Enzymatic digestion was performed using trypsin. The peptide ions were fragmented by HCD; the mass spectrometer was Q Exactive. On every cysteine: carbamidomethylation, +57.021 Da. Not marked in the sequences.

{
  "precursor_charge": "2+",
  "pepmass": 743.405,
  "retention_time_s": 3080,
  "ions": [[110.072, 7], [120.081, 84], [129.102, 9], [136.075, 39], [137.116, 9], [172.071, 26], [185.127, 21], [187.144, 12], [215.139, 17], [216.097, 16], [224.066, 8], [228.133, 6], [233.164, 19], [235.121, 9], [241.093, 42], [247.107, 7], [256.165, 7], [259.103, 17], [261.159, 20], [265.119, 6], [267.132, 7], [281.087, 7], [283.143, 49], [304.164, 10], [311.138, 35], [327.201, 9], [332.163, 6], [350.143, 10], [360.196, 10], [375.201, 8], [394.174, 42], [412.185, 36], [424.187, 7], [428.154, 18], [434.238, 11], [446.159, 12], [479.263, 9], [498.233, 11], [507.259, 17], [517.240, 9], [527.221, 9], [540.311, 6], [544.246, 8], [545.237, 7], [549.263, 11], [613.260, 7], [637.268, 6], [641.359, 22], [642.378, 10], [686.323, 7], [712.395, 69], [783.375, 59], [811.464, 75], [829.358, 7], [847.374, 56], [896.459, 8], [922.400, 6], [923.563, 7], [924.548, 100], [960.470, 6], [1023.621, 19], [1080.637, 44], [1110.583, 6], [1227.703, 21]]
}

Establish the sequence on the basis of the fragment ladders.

The precursor, m/z 743.405 with charge state 2+, has neutral mass 1484.795 Da.

y series read C-terminus first; origin at water plus a proton (19.018):
y1 185.127: +166.109 = R(+10.01)
y2 256.165: +71.038 = A
y3 327.201: +71.036 = A
y5 540.311: +213.110 = tentatively G + R, or N + V, order unknown
y6 641.359: +101.048 = T
y7 712.395: +71.036 = A
y8 811.464: +99.069 = V
y9 924.548: +113.084 = L/I
y10 1023.621: +99.073 = V
y11 1080.637: +57.016 = G
y12 1227.703: +147.066 = F
From the last y ion to the whole peptide (MH+): 258.10 = a mass that would fit E + E

b series (read from the N-terminus; start 1.007, a proton):
b2 172.071: +171.064 = tentatively G + N, order unknown
b3 259.103: +87.032 = S

Partial sequence: (171.064 Da)SFGVLVAT(213.110 Da)AAR[Label:13C(6)15N(4)]. Read L as L or I.

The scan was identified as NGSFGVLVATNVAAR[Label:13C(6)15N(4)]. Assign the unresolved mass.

171.064 Da is NG, whose residues add up to 171.064.
213.110 Da is NV, whose residues add up to 213.111.
Calculated mass 1484.797 Da; observed 1484.795 Da.

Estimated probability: 99%
Peak assignments:
m/z 185.127: y1
m/z 256.165: y2
m/z 327.201: y3
m/z 540.311: y5
m/z 641.359: y6
m/z 712.395: y7
m/z 811.464: y8
m/z 924.548: y9
m/z 1023.621: y10
m/z 1080.637: y11
m/z 1227.703: y12
m/z 172.071: b2
m/z 259.103: b3
m/z 241.093: b3-H2O
m/z 544.246: b6-H2O
m/z 545.237: b6-NH3
m/z 216.097: internal TN
m/z 304.164: internal FGV
m/z 120.081: F immonium